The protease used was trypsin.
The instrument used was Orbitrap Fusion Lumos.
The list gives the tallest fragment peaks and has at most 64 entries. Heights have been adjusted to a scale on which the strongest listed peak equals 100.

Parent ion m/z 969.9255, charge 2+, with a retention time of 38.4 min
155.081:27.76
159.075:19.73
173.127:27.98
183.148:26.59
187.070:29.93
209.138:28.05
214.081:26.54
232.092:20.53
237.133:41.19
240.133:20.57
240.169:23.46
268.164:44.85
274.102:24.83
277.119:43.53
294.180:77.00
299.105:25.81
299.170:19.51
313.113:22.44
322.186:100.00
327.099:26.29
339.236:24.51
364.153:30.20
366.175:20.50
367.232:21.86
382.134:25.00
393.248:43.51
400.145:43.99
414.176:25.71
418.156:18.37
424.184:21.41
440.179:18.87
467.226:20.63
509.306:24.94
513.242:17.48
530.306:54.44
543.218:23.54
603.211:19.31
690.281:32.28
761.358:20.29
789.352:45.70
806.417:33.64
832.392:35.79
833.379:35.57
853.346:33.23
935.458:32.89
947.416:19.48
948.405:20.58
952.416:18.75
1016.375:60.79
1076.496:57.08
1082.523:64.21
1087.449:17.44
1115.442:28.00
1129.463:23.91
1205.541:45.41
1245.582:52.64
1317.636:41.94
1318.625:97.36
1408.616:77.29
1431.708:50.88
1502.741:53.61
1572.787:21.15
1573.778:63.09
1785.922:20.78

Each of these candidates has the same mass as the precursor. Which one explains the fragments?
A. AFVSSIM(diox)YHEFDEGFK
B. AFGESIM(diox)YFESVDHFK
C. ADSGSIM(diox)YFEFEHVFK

ADSGSIM(diox)YFEFEHVFK, listed as C. Match counts for b and y ions: 1 for A, 1 for B and 13 for C.

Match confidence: fairly confident, 90%
Marked peaks:
y2+ 294.180
y3+ 393.248
y4+ 530.306
y6+ 806.417
y7+ 935.458
y8+ 1082.523
y9+ 1245.582
y10+ 1408.616
y11++ 761.358
y13++ 833.379
b2+ 187.070
b3+ 274.102
b5+ 418.156
b4-H2O+ 313.113
b5-H2O+ 400.145
a2+ 159.075
internal SGS-H2O 214.081
internal SGS 232.092
internal SIM(diox) 364.153
internal EHV 366.175
internal FEH 414.176
internal FEF 424.184
internal YFE 440.179
internal FEHV 513.242
internal EFEH 543.218
internal M(diox)YFE 603.211